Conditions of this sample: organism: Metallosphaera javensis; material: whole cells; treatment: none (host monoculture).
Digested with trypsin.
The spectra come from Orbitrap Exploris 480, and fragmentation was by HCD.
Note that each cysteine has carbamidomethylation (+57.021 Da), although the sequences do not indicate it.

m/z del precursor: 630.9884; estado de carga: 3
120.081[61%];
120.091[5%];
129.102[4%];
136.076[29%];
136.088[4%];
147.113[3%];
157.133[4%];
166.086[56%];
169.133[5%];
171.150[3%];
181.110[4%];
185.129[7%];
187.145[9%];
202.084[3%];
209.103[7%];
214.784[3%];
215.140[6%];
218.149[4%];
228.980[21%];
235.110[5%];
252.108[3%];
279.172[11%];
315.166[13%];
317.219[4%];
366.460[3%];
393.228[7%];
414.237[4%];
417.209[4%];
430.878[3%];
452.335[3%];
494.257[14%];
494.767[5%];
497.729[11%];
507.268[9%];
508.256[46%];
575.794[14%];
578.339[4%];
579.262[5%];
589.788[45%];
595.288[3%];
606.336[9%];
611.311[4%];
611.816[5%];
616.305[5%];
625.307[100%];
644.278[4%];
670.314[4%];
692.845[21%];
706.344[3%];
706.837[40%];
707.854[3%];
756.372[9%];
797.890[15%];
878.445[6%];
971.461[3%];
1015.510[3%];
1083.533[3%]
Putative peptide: ALAHNVGGTGHYAYVTLF
Match confidence: confident
Modified residues: none
Matched intensity: 77%
Backbone bonds with an ion: 12 of 17
Cleavage: one end was not made by the enzyme
Residues the ladder does not order: A1-L2, A3-H4, G7-G10
Marked peaks: 166.086 is y1 +F, 279.172 is y2 +L, 692.845 is y13²⁺, 185.129 is b2 +AL, 393.228 is b4 +AH, 507.268 is b5 +N, 606.336 is b6 +V, 878.445 is b10, 1015.510 is b11 +H, 508.256 is b11²⁺, 589.788 is b12²⁺ +Y, 625.307 is b13²⁺ +A, 706.837 is b14²⁺ +Y, 756.372 is b15²⁺ +V, 616.305 is b13-H2O²⁺, 797.890 is b16-H2O²⁺, 157.133 is a2, 578.339 is a6, 181.110 is AH-CO internal, 187.145 is TL-CO internal, 209.103 is AH internal, 215.140 is TL internal, 252.108 is HN internal, 315.166 is VGGT internal, 120.081 is immonium F, 136.076 is immonium Y